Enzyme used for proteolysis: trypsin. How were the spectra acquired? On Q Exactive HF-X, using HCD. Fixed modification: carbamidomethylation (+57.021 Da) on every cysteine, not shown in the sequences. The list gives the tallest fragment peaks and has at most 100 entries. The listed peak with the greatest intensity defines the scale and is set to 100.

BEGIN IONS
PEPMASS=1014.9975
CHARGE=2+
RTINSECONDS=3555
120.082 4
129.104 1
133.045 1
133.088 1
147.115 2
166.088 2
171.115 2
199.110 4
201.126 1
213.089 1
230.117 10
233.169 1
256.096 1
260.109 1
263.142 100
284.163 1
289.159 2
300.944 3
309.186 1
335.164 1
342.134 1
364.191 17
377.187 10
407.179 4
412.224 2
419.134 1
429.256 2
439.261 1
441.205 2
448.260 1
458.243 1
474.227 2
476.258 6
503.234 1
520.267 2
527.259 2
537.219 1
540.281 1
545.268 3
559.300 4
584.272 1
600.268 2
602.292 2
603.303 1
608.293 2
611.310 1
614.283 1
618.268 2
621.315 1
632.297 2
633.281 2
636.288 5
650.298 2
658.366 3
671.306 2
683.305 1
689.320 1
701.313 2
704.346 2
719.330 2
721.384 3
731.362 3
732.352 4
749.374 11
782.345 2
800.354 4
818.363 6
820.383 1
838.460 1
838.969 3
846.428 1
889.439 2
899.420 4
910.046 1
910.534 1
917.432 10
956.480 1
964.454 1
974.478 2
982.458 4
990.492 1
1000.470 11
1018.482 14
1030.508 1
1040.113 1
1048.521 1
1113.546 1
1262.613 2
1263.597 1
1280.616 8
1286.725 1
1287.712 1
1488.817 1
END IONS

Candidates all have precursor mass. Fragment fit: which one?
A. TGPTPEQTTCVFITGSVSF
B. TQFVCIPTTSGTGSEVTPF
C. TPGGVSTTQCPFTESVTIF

B. Matching b and y ions: 1 for A, 11 for B and 3 for C.

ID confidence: 0.99
Peak assignments: immonium F at 120.082 | immonium C(cam) at 133.045 | y(1) at 166.088 | PT-CO internal at 171.115 | PT internal at 199.110 | VT internal at 201.126 | b(2)-NH3 at 213.089 | b(2) at 230.117 | VC internal at 260.109 | y(2) at 263.142 | y(3) at 364.191 | b(3) at 377.187 | FVC internal at 407.179 | a(4) at 448.260 | b(4)-H2O at 458.243 | b(4) at 476.258 | FVCI internal at 520.267 | a(5) at 608.293 | b(5) at 636.288 | a(6) at 721.384 | b(6)-H2O at 731.362 | b(6)-NH3 at 732.352 | b(6) at 749.374 | b(7) at 846.428 | b(9)-H2O at 1030.508 | b(9) at 1048.521 | y(13)-H2O at 1262.613 | y(13) at 1280.616